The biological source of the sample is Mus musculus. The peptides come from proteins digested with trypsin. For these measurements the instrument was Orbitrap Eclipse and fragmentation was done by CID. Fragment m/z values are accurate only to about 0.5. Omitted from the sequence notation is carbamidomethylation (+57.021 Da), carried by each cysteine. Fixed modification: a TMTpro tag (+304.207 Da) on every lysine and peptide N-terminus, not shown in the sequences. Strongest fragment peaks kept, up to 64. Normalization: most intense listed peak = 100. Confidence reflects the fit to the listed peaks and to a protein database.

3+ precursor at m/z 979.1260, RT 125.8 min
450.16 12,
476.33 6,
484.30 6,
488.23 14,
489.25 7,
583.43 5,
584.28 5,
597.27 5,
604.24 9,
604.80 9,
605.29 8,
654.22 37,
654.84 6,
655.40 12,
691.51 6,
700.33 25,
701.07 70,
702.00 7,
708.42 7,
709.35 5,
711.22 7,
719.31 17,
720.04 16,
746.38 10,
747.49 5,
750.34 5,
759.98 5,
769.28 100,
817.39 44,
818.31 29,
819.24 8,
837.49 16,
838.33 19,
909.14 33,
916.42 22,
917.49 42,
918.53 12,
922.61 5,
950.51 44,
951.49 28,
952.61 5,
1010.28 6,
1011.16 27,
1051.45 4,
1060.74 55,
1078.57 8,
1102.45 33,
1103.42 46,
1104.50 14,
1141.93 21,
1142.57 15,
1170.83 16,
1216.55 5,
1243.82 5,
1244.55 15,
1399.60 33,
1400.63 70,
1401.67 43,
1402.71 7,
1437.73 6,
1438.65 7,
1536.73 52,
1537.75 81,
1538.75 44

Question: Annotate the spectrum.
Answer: 769.28 b11 2+, 1536.73 b11, 950.51 b6, 817.39 y6, 917.49 b14 2+, 654.22 y5, 1399.60 y11, 1102.45 y8, 818.31 y6 M+1, 951.49 b6 M+1, 700.33 y11 2+, 916.42 y7, 1141.93 b17 2+, 719.31 b10 2+, 837.49 b5, 450.16 y3, 1078.57 b7, 708.42 b4, 476.33 b2, 1437.73 b10, 597.27 y4, 750.34 y12 2+, 759.98 b11-H2O 2+, 1243.82 b19 2+, 922.61 a6

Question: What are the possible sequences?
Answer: GNTMEIQEDDVPSLWVYGFCDR
Confidence: 99%